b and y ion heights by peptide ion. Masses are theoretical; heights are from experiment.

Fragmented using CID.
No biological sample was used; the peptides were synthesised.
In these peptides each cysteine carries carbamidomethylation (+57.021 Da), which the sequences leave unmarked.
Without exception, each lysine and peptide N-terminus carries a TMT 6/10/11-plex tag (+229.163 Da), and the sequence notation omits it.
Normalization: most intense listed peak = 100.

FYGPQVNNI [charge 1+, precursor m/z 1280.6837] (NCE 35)
377.239; 7 <b1>
540.302; 33 <b2>
597.323; 28 <b3>
684.367; 14 <y6>
694.376; 5 <b4>
741.389; 11 <y7>
822.435; 75 <b5>
904.452; 32 <y8>
921.503; 100 <b6>
1035.546; 67 <b7>
1149.589; 93 <b8>

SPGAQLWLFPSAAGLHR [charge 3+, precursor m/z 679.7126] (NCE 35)
312.178; 2 <y2>
317.202; 3 <b1>
404.725; 24 <y8(2+)>
414.255; 1 <b2>
425.262; 2 <y3>
471.276; 10 <b3>
478.259; 14 <y9(2+)>
482.283; 7 <y4>
534.801; 6 <y10(2+)>
542.314; 31 <b4>
553.320; 10 <y5>
624.358; 8 <y6>
627.841; 6 <y11(2+)>
670.372; 26 <b5>
684.383; 1 <y12(2+)>
711.390; 9 <y7>
748.412; 1 <y13(2+)>
783.456; 50 <b6>
808.442; 100 <y8>
812.441; 1 <y15(2+)>
860.968; 1 <y16(2+)>
932.009; 5 <b16(2+)>
955.511; 40 <y9>
969.536; 13 <b7>
1068.595; 12 <y10>
1082.620; 14 <b8>
1229.688; 12 <b9>
1254.674; 2 <y11>

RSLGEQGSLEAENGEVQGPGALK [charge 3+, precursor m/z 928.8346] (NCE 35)
357.739; 6 <y5(2+)>
376.276; 31 <y1>
386.271; 13 <b1>
450.759; 7 <b6(2+)>
473.303; 8 <b2>
479.269; 2 <b7(2+)>
489.360; 20 <y2>
499.813; 2 <y8(2+)>
522.785; 3 <b8(2+)>
560.397; 8 <y3>
564.335; 2 <y9(2+)>
579.327; 6 <b9(2+)>
586.387; 5 <b3>
592.845; 5 <y10(2+)>
617.418; 7 <y4>
643.409; 18 <b4>
649.867; 3 <y11(2+)>
679.367; 7 <b11(2+)>
714.471; 47 <y5>
743.889; 27 <b12(2+)>
749.907; 2 <y13(2+)>
771.493; 69 <y6>
772.451; 27 <b5>
800.910; 19 <b13(2+)>
814.428; 8 <y14(2+)>
829.421; 21 <b14(2+)>
870.970; 8 <y15(2+)>
893.942; 100 <b15(2+)>
899.551; 32 <y7>
900.510; 55 <b6>
914.486; 11 <y16(2+)>
943.476; 35 <b16(2+)>
957.531; 3 <b7>
998.620; 27 <y8>
1007.026; 40 <y18(2+)>
1036.016; 43 <b18(2+)>
1044.564; 3 <b8>
1071.547; 4 <y19(2+)>
1084.543; 2 <b19(2+)>
1100.058; 5 <y20(2+)>
1113.053; 7 <b20(2+)>
1127.662; 3 <y9>
1148.572; 4 <b21(2+)>
1156.600; 2 <y21(2+)>
1157.648; 7 <b9>
1184.684; 8 <y10>
1205.114; 15 <b22(2+)>
1286.690; 8 <b10>
1298.727; 6 <y11>
1357.727; 3 <b11>
1486.770; 5 <b12>
1498.806; 8 <y13>
1600.813; 2 <b13>
1627.849; 2 <y14>
1657.834; 2 <b14>
1786.877; 5 <b15>
1885.945; 4 <b16>

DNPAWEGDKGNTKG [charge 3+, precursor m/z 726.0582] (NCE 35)
345.197; 23 <b1>
433.297; 3 <y2>
459.240; 17 <b2>
531.837; 100 <y6(2+)>
534.345; 7 <y3>
556.293; 3 <b3>
589.351; 7 <y7(2+)>
617.861; 49 <y8(2+)>
627.330; 13 <b4>
648.388; 6 <y4>
682.383; 17 <y9(2+)>
705.409; 15 <y5>
736.383; 6 <b9(2+)>
764.893; 5 <b10(2+)>
775.422; 20 <y10(2+)>
810.941; 8 <y11(2+)>
813.409; 13 <b5>
821.915; 8 <b11(2+)>
859.467; 59 <y12(2+)>
872.439; 2 <b12(2+)>
916.489; 41 <y13(2+)>
942.452; 21 <b6>
999.473; 2 <b7>
1062.667; 8 <y6>
1114.500; 47 <b8>
1234.716; 2 <y8>
1363.758; 1 <y9>

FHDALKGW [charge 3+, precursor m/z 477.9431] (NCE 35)
205.097; 5 <y1>
257.652; 8 <b2(2+)>
262.119; 8 <y2>
315.166; 62 <b3(2+)>
350.684; 100 <b4(2+)>
366.734; 5 <y4(2+)>
377.239; 5 <b1>
402.252; 3 <y5(2+)>
407.226; 18 <b5(2+)>
459.766; 5 <y6(2+)>
514.298; 12 <b2>
528.295; 2 <y7(2+)>
585.855; 20 <b6(2+)>
614.366; 18 <b7(2+)>
619.377; 37 <y3>
629.324; 6 <b3>
700.362; 9 <b4>
732.461; 15 <y4>
803.498; 5 <y5>

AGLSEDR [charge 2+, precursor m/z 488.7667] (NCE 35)
175.119; 53 <y1>
290.146; 74 <y2>
301.207; 6 <b1>
310.156; 1 <y5(2+)>
358.229; 9 <b2>
419.188; 3 <y3>
471.313; 37 <b3>
506.221; 4 <y4>
558.345; 15 <b4>
619.305; 3 <y5>
676.326; 10 <y6>
687.387; 100 <b5>
802.414; 79 <b6>

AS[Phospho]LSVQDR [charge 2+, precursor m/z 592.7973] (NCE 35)
175.119; 24 <y1>
290.146; 9 <y2>
301.207; 9 <b1>
359.198; 6 <y6(2+)>
418.204; 32 <y3>
442.697; 5 <y7(2+)>
468.206; 31 <b2>
517.273; 24 <y4>
581.290; 28 <b3>
604.305; 40 <y5>
668.322; 5 <b4>
717.389; 100 <y6>
767.390; 5 <b5>
884.387; 6 <y7>
895.449; 16 <b6>
1010.476; 50 <b7>

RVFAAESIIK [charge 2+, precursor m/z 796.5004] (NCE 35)
376.276; 97 <y1>
386.271; 33 <b1>
445.281; 2 <y6(2+)>
452.266; 2 <b6(2+)>
485.340; 12 <b2>
489.360; 57 <y2>
495.782; 13 <b7(2+)>
552.324; 12 <b8(2+)>
554.334; 2 <y8(2+)>
602.444; 20 <y3>
608.866; 9 <b9(2+)>
632.408; 11 <b3>
689.476; 100 <y4>
703.445; 14 <b4>
774.482; 32 <b5>
818.518; 16 <y5>
889.556; 24 <y6>
903.525; 94 <b6>
960.593; 23 <y7>
990.557; 12 <b7>
1103.641; 44 <b8>
1107.661; 40 <y8>
1206.729; 64 <y9>
1216.725; 80 <b9>